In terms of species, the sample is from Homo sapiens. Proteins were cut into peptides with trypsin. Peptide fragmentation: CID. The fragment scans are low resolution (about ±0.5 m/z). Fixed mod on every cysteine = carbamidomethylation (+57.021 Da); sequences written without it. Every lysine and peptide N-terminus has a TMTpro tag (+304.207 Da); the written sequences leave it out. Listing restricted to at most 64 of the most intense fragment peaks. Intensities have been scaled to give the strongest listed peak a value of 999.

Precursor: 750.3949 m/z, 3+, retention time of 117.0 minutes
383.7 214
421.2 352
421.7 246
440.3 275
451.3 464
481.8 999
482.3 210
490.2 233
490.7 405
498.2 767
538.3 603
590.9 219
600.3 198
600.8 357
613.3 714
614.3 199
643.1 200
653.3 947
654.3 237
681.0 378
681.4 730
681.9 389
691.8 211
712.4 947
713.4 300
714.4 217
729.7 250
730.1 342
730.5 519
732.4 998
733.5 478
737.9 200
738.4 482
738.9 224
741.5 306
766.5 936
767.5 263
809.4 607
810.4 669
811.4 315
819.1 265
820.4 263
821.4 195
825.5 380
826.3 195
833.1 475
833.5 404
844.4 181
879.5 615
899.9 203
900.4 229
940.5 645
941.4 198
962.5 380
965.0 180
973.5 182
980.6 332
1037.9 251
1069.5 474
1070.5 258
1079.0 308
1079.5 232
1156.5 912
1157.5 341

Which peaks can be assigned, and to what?
498.2: y4
613.3: y5
712.4: y6
825.5: y7
940.5: y8
1069.5: y9
1156.5: y10
490.2: b2
653.3: b3
766.5: b4
879.5: b5
440.3: b5²⁺
980.6: b6
590.9: b8²⁺
819.1: b12²⁺
973.5: b15²⁺
962.5: b6-H2O
965.0: b15-NH3²⁺ or b15-H2O²⁺
614.3: y5+i
654.3: b3+i
713.4: y6+i
767.5: b4+i
941.4: y8+i
1070.5: y9+i
1157.5: y10+i

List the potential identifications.
GQYILTLSEDIVDGHER
Conf.: 99%
Other candidates: none